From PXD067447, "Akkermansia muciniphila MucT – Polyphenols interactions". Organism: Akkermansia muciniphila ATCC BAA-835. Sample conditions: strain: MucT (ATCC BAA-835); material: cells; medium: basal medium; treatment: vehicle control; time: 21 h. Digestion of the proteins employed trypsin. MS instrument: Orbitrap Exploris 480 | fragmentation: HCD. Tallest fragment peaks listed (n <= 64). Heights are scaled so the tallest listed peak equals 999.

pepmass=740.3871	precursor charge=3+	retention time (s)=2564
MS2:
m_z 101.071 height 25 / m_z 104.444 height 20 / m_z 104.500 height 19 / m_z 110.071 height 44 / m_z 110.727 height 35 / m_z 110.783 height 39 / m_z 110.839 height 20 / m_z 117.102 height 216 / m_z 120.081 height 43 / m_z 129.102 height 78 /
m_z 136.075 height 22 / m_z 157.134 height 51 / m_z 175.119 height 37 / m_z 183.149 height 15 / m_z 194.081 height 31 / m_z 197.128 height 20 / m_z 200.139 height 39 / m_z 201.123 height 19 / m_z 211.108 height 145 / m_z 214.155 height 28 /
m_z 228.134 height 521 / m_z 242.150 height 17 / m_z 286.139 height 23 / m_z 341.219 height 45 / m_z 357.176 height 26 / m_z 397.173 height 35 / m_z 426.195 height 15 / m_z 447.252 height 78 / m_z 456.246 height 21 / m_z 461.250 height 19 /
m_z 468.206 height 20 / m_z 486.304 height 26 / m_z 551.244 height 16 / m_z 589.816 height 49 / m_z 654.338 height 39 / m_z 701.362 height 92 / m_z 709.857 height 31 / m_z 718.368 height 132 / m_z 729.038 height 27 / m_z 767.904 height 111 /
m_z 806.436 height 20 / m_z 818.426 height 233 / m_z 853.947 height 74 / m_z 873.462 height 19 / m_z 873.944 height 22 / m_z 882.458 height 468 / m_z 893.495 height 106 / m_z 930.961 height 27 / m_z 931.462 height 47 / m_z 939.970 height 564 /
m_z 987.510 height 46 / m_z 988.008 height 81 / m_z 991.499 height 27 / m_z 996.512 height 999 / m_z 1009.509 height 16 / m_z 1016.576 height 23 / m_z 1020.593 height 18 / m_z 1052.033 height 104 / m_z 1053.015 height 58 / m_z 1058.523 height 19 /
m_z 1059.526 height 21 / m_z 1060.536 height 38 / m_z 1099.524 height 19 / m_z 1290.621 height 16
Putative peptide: VQLDGATVQEAVDYLRSQAR (confidence 99%)
Modified residues: none
Elemental formula: C94H155N29O33
Calculated monoisotopic mass: 2218.1342 Da
Intensity explained: 80%
Backbone bonds with an ion: 14 of 19
Protein match: Type II and III secretion system protein (Amuc_1638, B2UM14)
Residues the ladder does not order: A11-D13, Y14-R16, S17-Q18
Peak labels: imm(Q) = 101.071, imm(Y) = 136.075, y1 = 175.119, a2 = 200.139, TV internal = 201.123, b2-NH3 = 211.108, QL-CO internal = 214.155, b2 = 228.134, QL internal = 242.150, LDG internal = 286.139, b3 = 341.219, QLD internal = 357.176, y7++ = 447.252, b4 = 456.246, y4 = 461.250, y10++ = 589.816, y11++ = 654.338, y12-NH3++ = 709.857, y12++ = 718.368, y13++ = 767.904, y14++ = 818.426, y15++ = 853.947, y16-NH3++ = 873.944, y16++ = 882.458, y7 = 893.495, y17-H2O++ = 930.961, y17-NH3++ = 931.462, y17++ = 939.970, b18++ = 987.510, y18-NH3++ = 988.008, y8-NH3 = 991.499, y18++ = 996.512, y19-NH3++ = 1052.033, y19++ = 1060.536